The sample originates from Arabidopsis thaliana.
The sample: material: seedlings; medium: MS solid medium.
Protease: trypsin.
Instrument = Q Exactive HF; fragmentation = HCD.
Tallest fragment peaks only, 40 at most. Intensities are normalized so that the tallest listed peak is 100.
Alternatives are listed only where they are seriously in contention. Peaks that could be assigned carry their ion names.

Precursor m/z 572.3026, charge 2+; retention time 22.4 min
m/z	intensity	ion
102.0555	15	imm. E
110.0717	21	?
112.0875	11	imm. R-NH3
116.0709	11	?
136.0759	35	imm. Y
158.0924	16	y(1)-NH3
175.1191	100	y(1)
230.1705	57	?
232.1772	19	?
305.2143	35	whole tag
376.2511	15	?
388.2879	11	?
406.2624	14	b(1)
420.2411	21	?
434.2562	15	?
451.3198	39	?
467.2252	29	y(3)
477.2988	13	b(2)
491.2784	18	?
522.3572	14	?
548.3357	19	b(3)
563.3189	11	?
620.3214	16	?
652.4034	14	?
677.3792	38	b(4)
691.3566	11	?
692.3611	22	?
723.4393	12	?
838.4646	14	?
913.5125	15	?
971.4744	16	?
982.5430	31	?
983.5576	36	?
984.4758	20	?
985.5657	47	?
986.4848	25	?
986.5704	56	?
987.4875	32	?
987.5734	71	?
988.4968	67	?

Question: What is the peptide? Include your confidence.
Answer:
- [TMTpro]-TAAEYER 0.98